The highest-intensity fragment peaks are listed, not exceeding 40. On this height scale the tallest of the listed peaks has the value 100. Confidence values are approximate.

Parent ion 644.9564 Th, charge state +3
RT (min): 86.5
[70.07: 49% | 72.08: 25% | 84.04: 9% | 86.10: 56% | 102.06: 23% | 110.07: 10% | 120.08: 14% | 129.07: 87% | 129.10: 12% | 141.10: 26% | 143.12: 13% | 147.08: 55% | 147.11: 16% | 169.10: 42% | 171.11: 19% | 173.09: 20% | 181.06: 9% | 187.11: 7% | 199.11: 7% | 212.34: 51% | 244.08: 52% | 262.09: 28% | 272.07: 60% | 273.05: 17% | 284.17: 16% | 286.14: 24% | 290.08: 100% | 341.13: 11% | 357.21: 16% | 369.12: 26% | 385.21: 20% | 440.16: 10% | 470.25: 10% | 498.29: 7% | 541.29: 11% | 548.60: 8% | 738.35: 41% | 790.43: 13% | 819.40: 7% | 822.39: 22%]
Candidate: EC(+57.02)PAPTC(+57.02)GAGIFMAWHK
Est. probability: 0.90
Modifications: carbamidomethylation on C2 and carbamidomethylation on C7
Mass error: -0.4 ppm
Bonds covered: 7 of 16
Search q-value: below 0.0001
Protein match: Small subunit ribosomal protein S27Ae (CNAG_01181, J9VL49)
Location: 120-136
Organism: Cryptococcus neoformans
Observed mass: 1931.847 Da
Stretches of unproven order: E1-C2, P3-A4, P5-I11, F12-M13
Interpreted peaks: 147.11 [y1], 284.17 [y2], 470.25 [y3], 541.29 [y4], 819.40 [y6], 738.35 [y13 2+], 822.39 [y15 2+], 548.60 [y15 3+], 290.08 [b2], 129.10 [y1-H2O], 272.07 [b2-H2O], 369.12 [b3-H2O], 440.16 [b4-H2O], 102.06 [a1], 262.09 [a2], 129.07 [int GA], 141.10 [int PA-CO], 169.10 [int PA], 199.11 [int PT], 70.07 [P immonium], 84.04 [E-H2O immonium], 86.10 [L/I immonium], 110.07 [H immonium], 120.08 [F immonium]
Probably co-isolated: VADVIGSDLLGTK/2 at m/z 644.36, with 171.11 [b2], 286.14 [b3], 385.21 [b4], 498.29 [b5], 790.43 [y8]

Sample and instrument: Source species: Cryptococcus neoformans VNI. The proteins had been digested by trypsin. Recorded on Q Exactive HF.